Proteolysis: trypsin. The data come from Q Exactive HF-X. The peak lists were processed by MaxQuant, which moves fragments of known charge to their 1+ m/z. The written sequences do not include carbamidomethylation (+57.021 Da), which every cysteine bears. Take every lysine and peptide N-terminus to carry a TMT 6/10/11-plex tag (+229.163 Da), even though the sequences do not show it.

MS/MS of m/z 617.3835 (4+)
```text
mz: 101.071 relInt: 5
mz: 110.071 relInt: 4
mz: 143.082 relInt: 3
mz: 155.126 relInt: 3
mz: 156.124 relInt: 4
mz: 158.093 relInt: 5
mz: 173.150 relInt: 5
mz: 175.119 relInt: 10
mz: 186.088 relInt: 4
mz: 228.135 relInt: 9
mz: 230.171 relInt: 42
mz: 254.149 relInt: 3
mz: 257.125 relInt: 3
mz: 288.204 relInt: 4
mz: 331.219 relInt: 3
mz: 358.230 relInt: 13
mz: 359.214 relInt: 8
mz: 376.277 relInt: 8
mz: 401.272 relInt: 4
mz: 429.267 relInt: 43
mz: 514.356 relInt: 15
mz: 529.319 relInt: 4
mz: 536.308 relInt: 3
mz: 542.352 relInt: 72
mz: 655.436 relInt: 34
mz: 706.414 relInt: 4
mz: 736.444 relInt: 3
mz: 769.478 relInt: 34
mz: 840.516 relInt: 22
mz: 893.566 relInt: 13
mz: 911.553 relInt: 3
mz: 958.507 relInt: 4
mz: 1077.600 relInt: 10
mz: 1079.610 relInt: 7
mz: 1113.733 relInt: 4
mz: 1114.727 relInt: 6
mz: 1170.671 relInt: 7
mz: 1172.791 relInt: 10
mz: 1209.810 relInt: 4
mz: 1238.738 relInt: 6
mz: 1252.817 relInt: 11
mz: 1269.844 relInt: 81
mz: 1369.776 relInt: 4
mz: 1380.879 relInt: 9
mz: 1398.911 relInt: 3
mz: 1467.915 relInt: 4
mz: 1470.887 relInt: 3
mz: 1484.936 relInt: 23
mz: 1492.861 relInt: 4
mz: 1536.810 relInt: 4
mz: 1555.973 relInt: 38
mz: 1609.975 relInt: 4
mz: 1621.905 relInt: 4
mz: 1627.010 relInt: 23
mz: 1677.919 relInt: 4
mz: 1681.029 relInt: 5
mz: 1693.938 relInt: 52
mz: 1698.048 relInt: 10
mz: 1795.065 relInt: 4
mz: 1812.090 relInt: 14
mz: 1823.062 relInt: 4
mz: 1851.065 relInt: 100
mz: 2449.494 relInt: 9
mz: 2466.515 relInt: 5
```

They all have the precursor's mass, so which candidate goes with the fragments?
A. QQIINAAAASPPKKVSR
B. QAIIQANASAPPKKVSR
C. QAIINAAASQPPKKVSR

Candidate C: QAIINAAASQPPKKVSR.

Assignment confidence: high, 99%
Labelled peaks:
m/z 1269.844: y7
m/z 542.352: b3
m/z 429.267: b2
m/z 230.171: whole tag
m/z 1555.973: y10
m/z 769.478: b5
m/z 655.436: b4
m/z 1484.936: y9
m/z 1627.010: y11
m/z 840.516: b6
m/z 514.356: a3
m/z 1812.090: y13
m/z 358.230: b1
m/z 1252.817: y7-NH3
m/z 175.119: y1
m/z 1172.791: y6
m/z 1698.048: y12
m/z 1380.879: y8-NH3
m/z 228.135: internal-IN
m/z 158.093: y1-NH3
m/z 101.071: immonium Q
m/z 1681.029: y12-NH3
m/z 2466.515: parent
m/z 186.088: internal-NA
m/z 1609.975: y11-NH3
m/z 1467.915: y9-NH3
m/z 1795.065: y13-NH3
m/z 401.272: a2
m/z 911.553: b7
m/z 143.082: internal-AA
m/z 257.125: internal-NAA